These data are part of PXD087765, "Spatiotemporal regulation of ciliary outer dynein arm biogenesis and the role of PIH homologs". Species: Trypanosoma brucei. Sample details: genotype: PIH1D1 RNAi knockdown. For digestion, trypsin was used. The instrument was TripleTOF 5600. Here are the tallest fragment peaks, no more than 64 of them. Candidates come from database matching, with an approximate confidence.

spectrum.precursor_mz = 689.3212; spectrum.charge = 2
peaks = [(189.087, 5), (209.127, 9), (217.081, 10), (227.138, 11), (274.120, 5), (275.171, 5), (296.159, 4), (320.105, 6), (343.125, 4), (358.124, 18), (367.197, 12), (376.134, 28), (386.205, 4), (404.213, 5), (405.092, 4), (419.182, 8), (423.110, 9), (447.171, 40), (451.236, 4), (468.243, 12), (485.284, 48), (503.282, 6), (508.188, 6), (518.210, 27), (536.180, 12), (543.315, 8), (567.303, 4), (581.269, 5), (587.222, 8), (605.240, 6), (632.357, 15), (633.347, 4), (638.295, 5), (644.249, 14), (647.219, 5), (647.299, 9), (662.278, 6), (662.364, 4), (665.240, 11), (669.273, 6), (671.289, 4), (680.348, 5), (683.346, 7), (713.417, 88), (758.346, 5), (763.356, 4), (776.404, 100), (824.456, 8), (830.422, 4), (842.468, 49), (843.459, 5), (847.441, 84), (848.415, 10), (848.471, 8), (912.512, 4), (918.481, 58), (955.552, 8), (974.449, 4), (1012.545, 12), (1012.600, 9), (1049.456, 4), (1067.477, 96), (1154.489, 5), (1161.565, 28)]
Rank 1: TDC(+45.99)GLEPLVEGAK (99%)
Elemental formula: C57H96N14O21S2 | Precursor error: -2.7 ppm | Bond coverage: 8 of 12 | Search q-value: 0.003 | Taxon: Trypanosoma brucei | Stretches of unproven order: T1-D2, P7-L8, G11-K13
Fragment ions: 189.087 = a2; 217.081 = b2; 275.171 = y3; 320.105 = internal-C(+45.99)GL; 386.205 = y4-H2O; 404.213 = y4; 405.092 = b4-H2O; 423.110 = b4; 485.284 = y5-H2O; 503.282 = y5; 508.188 = a5; 536.180 = b5; 581.269 = y11^2; 647.219 = b6-H2O; 665.240 = b6; 713.417 = y7; 824.456 = y8-H2O; 842.468 = y8; 843.459 = y8 M+1; 955.552 = y9; 974.449 = b9; 1012.545 = y10; 1161.565 = y11